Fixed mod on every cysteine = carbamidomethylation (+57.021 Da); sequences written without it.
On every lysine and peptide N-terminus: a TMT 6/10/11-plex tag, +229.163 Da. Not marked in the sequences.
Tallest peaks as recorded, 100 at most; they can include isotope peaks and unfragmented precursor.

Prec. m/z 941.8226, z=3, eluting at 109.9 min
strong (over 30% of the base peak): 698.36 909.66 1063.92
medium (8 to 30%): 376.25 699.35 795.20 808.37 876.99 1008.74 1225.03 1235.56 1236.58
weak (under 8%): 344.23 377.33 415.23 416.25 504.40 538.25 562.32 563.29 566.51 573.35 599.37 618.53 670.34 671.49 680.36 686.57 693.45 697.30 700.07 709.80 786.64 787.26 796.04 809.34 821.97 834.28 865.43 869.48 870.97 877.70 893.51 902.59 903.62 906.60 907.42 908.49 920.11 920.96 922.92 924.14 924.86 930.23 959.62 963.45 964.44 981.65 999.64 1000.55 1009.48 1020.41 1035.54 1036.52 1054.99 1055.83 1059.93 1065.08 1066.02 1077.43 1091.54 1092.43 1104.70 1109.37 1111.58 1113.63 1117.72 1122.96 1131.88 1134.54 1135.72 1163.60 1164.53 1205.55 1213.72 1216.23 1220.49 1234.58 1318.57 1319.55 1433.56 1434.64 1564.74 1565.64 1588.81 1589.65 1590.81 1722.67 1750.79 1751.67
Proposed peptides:
- NAPSVPPQNTPQEAQQVDMWK, 99%
Chemical formula: C118[13C]8H197N31[15N]2O38S
Theoretical neutral mass: 2822.4427 Da
Cleavages seen: 14 of 20
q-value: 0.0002
Source protein: Cleavage stimulation factor subunit 3 (CSTF3, Q12996)
Residues: 233-253
Taxon: Homo sapiens
Observed mass: 2822.446 Da
Order taken from the database: N1-A2, P3-S4, P6-Q8, P11-E13
Ions assigned: 376.25 [y1]; 562.32 [y2]; 693.45 [y3]; 808.37 [y4]; 907.42 [y5]; 1035.54 [y6]; 1163.60 [y7]; 1234.58 [y8]; 1588.81 [y11]; 1063.92 [y16^2]; 415.23 [b2]; 599.37 [b4]; 698.36 [b5]; 1020.41 [b8]; 1134.54 [b9]; 1235.56 [b10]; 618.53 [b10^2]; 1589.65 [b13]; 1008.74 [b17^2]; 1225.03 [b20^2]; 680.36 [b5-H2O]; 821.97 [b14-H2O^2]; 670.34 [a5]; 795.20 [y11^2 or b13^2]; 377.33 [y1 13C]; 563.29 [y2 13C]; 699.35 [b5 13C]; 908.49 [y5 13C]; 1135.72 [b9 13C]; 1590.81 [b13 13C]

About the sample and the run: Sample species: Homo sapiens. Proteolysis: trypsin. Spectra were recorded on Orbitrap Fusion Lumos using CID fragmentation. MS2 resolution: low (0.5 m/z tolerance).